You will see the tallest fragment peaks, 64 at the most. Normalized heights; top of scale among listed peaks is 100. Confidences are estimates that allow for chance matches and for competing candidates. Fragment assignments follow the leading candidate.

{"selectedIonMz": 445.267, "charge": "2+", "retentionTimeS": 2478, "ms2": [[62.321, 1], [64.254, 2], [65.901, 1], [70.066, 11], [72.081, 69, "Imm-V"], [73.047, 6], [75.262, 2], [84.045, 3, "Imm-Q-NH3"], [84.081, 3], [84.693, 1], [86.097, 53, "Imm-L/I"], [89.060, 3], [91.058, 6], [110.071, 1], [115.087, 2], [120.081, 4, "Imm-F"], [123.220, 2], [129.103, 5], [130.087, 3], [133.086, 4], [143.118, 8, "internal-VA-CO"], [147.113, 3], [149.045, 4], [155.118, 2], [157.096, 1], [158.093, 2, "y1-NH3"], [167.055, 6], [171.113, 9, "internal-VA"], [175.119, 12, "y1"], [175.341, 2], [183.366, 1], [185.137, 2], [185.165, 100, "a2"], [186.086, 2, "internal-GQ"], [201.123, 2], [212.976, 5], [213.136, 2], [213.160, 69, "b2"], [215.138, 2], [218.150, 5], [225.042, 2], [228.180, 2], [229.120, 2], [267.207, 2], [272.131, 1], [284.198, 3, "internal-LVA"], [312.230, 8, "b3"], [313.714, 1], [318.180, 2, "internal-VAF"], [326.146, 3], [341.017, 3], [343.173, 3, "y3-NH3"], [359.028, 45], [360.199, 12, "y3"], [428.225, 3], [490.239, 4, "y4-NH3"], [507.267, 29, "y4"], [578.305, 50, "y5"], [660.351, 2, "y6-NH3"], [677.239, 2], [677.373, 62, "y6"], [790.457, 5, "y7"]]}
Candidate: VLVAFGQR
Confidence in the match: 99%
Chemical formula: C41H68N12O10 | Explained intensity: 76% | Bond coverage: 6 of 7 | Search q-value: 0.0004 | Protein: Trafficking protein particle complex subunit 4 (TRAPPC4, Q2TBL9) | Location: 47-54 | Protein's organism: Bos taurus | Measured neutral mass: 888.519 Da

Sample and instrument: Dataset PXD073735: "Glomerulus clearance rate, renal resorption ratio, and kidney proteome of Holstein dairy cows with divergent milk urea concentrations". The sample was obtained from Bos taurus. Digestion was done with trypsin. Tandem mass spectra were obtained on Q Exactive HF.